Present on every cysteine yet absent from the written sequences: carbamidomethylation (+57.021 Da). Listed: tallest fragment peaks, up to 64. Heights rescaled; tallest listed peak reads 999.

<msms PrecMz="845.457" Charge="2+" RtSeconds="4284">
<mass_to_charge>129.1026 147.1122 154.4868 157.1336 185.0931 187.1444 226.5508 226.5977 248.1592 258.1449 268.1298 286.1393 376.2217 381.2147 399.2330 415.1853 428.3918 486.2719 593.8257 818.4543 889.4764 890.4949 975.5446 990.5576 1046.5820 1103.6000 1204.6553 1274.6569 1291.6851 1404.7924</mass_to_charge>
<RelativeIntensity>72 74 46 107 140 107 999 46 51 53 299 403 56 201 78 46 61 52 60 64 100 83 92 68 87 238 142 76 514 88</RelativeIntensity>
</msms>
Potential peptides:
#1 (+42.01)-AATISTGATELRDITK (prob. 99%)
Formula: C71H124N20O27; Calculated monoisotopic mass: 1688.8945 Da; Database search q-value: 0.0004
Ion assignments: 1291.6851 = y12+; 286.1393 = b3+; 268.1298 = b3-H2O+; 1103.6000 = y10+; 381.2147 = b4-H2O+; 1204.6553 = y11+; 185.0931 = b2+; 975.5446 = y8+; 1404.7924 = y13+; 1046.5820 = y9+; 399.2330 = internal-ELR; 1274.6569 = y12-NH3+; 147.1122 = y1+; 129.1026 = y1-H2O+; 593.8257 = y11-H2O++; 258.1449 = a3+; 248.1592 = y2+

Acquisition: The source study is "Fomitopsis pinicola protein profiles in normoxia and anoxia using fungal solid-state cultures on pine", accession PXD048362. The sample originates from Fomitopsis pinicola. Protein cleavage by trypsin. MS/MS acquired on Orbitrap Exploris 480.